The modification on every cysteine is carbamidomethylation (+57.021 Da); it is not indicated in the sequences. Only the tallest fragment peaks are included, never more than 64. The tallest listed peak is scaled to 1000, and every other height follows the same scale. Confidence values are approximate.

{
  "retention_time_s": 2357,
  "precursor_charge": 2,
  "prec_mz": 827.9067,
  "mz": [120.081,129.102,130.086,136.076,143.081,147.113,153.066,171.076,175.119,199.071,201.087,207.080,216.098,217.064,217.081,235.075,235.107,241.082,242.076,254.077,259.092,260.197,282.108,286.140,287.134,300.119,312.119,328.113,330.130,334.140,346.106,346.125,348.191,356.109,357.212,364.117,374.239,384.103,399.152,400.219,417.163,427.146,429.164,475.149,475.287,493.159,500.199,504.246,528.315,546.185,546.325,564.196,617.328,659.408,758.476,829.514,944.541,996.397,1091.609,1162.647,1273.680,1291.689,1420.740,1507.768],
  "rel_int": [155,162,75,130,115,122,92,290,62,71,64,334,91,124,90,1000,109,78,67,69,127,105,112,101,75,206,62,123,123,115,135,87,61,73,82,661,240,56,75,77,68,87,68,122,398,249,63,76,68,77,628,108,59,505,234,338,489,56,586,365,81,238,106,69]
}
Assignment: M[Oxidation]SEEAFDAVIATNLK
Posterior probability: 99%
Chemical formula: C71H115N17O26S; Intensity explained: 89%; Bonds covered: 14 of 14; Source protein: 3-oxoacyl-[acyl-carrier-protein] reductase (fabG, C7G5L0); Location: 101-115; Protein's organism: Roseburia intestinalis; Precursor neutral mass: 1653.799 Da; Order not fixed by the main ion series: none
Annotated peaks: 235.075 (b2), 364.117 (b3), 546.325 (y5), 1091.609 (y10), 659.408 (y6), 944.541 (y9), 475.287 (y4), 1162.647 (y11), 829.514 (y8), 207.080 (a2), 171.076 (b2-CH4SO), 493.159 (b4), 374.239 (y3), 1291.689 (y12), 758.476 (y7), 300.119 (b3-CH4SO), 129.102 (y1-H2O), 120.081 (Imm-F), 346.106 (b3-H2O), 259.092 (internal EE), 217.064 (b2-H2O), 330.130 (internal EEA), 328.113 (internal SEE-H2O), 147.113 (y1), 475.149 (b4-H2O), 334.140 (internal AFD), 564.196 (b5), 1420.740 (y13), 260.197 (y2), 286.140 (internal DAV), 216.098 (internal TN), 217.081 (internal SE), 346.125 (internal SEE), 357.212 (y3-NH3), 1273.680 (y12-H2O), 241.082 (internal EE-H2O), 400.219 (internal IATN), 546.185 (b5-H2O), 130.086 (y1-NH3), 287.134 (internal ATN), 199.071 (internal SE-H2O), 1507.768 (y14), 429.164 (b4-CH4SO), 417.163 (internal SEEA), 528.315 (y5-H2O), 201.087 (internal EA), 500.199 (b5-CH4SO), 312.119 (internal EEA-H2O), 996.397 (b9)

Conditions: Derived from Roseburia intestinalis L1-82. Mid-exponential cultures; bead-beating lysis, TCA precipitation, SDS-PAGE cut into five slices, in-gel tryptic digestion, C18 ZipTip desalting; nanoLC-MS/MS on Q Exactive; MaxQuant label-free quantification. Recorded for this sample: strain: L1-82; genome: PRJNA30005; medium: YCFA with 0.5% acetylated galactoglucomannan; time: mid-exponential phase. Proteolysis: trypsin. The fragmentation method was HCD, and the measurements were made on Q Exactive.